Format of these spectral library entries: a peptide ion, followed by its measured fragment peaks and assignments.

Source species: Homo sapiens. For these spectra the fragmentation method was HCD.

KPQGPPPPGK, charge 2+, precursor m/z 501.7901
102.055 40
105.066 21
110.072 27
129.102 100 y1-H2O
130.086 43 y1-NH3
136.062 47
147.113 71 y1
156.077 30
157.097 19
175.119 54
216.098 28
226.155 26 b2
254.648 24 b5²⁺
294.660 18 b6-NH3²⁺
301.187 75 y3
303.174 71 b6²⁺
331.172 23
351.701 24 b7²⁺
398.240 46 y4
416.664 20
437.743 48 y9²⁺
444.704 32
484.697 22
492.784 21 precursor-H2O²⁺
493.279 26 precursor-NH3²⁺
495.293 26 y5
508.287 19 b5
549.245 21
592.347 23 y6
605.341 17 b6
649.368 40 y7
695.310 17
702.395 28 b7
718.301 21
734.326 24
786.428 32
791.346 33
856.466 21 b9
874.479 53 y9
904.365 57
ID confidence: 0.99

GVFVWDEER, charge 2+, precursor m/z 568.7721
110.071 1
120.081 53 imm(F)
129.102 20 a2
136.076 3
157.097 7 b2
159.091 4 imm(W)
175.119 8 y1
219.149 28 internal VF-CO
247.144 8 internal VF
251.102 1
259.144 10
284.009 2
286.154 2 b3-H2O
304.164 39 b3
359.145 4 y5-NH3²⁺
367.658 2 y5²⁺
375.238 3 a4
398.167 1
403.234 2 b4
415.193 1 y3-H2O
417.188 1 y6²⁺
433.203 16 y3
531.206 1 y4-NH3
548.230 19 y4
559.767 3 precursor-H2O²⁺
700.255 1
717.283 3 y5-NH3
734.309 100 y5
768.434 1
833.376 37 b7
980.446 29 y7
ID confidence: 0.99

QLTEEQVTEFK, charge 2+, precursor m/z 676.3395
101.071 24 a1
102.055 21 imm(E)
120.081 25 imm(F)
129.102 38 y1-H2O
130.086 27 y1-NH3
147.113 54 y1
196.144 37
197.128 69
201.123 42 internal VT
203.103 18 internal TE-CO
213.087 17 internal TE-H2O
214.155 100 a2
224.139 25 b2-H2O
225.123 17 b2-NH3
229.118 27
231.098 39 internal TE
242.150 29 b2
260.197 19
286.155 39
294.181 68 y2
326.171 30 b3-NH3
347.697 20
391.237 45
396.224 18
417.196 36
423.224 18 y3
431.141 18
437.203 19
524.272 60 y4
623.340 31 y5
658.331 18
667.335 98 precursor-H2O²⁺
751.398 30 y6
791.441 35
810.405 20 b7-H2O
880.441 59 y7
1009.483 34 y8
1012.470 41
1040.488 17 b9-H2O
1110.531 93 y9
ID confidence: 0.99

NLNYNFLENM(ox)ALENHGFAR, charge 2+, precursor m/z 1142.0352
136.076 16 imm(Y)
175.119 44 y1
200.139 39 a2
228.134 100 b2
246.155 20 y2
278.113 34 internal NY
342.177 55 b3
392.157 14 internal NYN
393.224 20 y3
450.246 66 y4
505.239 26 b4
587.304 49 y5
602.258 18 b5-NH3
701.347 60 y6
749.323 28 b6-NH3
766.350 33 b6
830.391 59 y7
943.473 41 y8
1014.513 44 y9
1028.469 15 y17²⁺
1076.534 77
1097.549 20 y10-CH4SO
1101.523 22
1102.021 34
1110.032 38 precursor-CH4SO²⁺
1125.515 16
1133.529 32 precursor-NH3²⁺
1161.547 18 y10
1211.588 47 y11-CH4SO
1275.589 55 y11
1340.634 46 y12-CH4SO
1387.619 14
1404.632 57 y12
1453.719 42 y13-CH4SO
1517.717 43 y13
1600.780 28 y14-CH4SO
1664.782 26 y14
1714.833 27 y15-CH4SO
1778.821 18 y15
1779.832 27 y15 M+1
ID confidence: 0.99